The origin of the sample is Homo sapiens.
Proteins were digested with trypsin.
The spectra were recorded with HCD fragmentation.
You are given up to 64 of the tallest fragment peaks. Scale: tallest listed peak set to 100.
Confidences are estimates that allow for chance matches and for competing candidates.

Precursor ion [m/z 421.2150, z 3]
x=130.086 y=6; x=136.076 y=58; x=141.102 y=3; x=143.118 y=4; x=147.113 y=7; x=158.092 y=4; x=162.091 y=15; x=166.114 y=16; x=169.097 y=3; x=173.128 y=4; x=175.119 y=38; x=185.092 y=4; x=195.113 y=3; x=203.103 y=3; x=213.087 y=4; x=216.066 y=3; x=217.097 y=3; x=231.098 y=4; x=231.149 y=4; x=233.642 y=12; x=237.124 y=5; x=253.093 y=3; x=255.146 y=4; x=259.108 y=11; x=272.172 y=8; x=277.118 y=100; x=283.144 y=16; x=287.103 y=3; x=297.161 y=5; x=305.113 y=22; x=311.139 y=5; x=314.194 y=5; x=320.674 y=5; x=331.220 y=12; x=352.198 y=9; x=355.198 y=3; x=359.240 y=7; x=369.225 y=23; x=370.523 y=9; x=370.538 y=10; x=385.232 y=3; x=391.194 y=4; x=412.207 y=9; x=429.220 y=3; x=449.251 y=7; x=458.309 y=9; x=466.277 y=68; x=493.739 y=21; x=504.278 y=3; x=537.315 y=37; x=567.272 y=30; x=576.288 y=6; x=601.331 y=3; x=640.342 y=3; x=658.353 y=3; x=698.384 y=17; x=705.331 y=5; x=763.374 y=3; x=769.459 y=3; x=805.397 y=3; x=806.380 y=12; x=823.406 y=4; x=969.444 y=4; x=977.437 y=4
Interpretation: KFYTEFDRR (prob. 0.99)
Mods: none; Formula: C58H84N16O16; From protein: Renin (REN, P00797); Protein positions: 388-396; Protein's organism: Homo sapiens; Neutral mass: 1260.623 Da; Residues the ladder does not order: T4-E5, F6-D7
Fragment assignments:
136.076 Imm-Y
175.119 y1
567.272 y8^2
493.739 y7^2
166.114 y2^2
331.220 y2
806.380 y6-NH3
412.207 y6^2
576.288 y4-NH3
705.331 y5-NH3
314.194 y2-NH3
297.161 y4^2
969.444 y7-NH3
823.406 y6
158.092 y1-NH3
805.397 y6-H2O
429.220 y3-NH3